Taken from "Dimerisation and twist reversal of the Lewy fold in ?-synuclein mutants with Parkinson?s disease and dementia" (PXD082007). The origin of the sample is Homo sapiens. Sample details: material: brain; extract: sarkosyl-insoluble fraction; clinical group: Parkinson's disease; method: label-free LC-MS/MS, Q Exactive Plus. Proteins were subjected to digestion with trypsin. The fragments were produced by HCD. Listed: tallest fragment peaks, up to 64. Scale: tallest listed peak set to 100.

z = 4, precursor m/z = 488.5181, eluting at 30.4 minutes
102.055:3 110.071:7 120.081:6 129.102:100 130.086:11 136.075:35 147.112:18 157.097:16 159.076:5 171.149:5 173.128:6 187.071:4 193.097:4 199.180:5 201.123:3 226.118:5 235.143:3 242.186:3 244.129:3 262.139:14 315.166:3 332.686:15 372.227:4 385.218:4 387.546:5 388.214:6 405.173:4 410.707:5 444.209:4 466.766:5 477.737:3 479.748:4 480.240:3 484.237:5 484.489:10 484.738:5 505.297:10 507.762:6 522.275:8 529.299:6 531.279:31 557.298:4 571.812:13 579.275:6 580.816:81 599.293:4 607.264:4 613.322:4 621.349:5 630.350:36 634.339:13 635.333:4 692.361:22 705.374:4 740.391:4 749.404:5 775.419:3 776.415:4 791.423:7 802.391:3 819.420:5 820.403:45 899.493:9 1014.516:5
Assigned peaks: 102.055 [immonium E], 129.102 [y1-H2O], 130.086 [y1-NH3], 136.075 [immonium Y], 147.112 [y1], 159.076 [int TG], 242.186 [b2], 244.129 [y2-H2O], 262.139 [y2], 372.227 [y3-H2O], 385.218 [int VER], 387.546 [y10+++], 466.766 [y8++], 522.275 [y9-H2O++], 529.299 [b5], 531.279 [y9++], 571.812 [y10-H2O++], 580.816 [y10++], 613.322 [y16+++], 621.349 [y11-H2O++], 630.350 [y11++], 692.361 [b6], 740.391 [y13++], 776.415 [y7], 791.423 [b7]
Candidates:
- LKETGYVVERPSTTKDK: 0.99
Modified residues: none | Calculated mass: 1950.0422 Da | Bonds covered: 11 of 16 | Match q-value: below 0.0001 | From protein: Bcl-2-associated transcription factor 1 (BCLAF1, Q9NYF8) | Protein's organism: Homo sapiens | Stretches of unproven order: E3-T4, P11-K15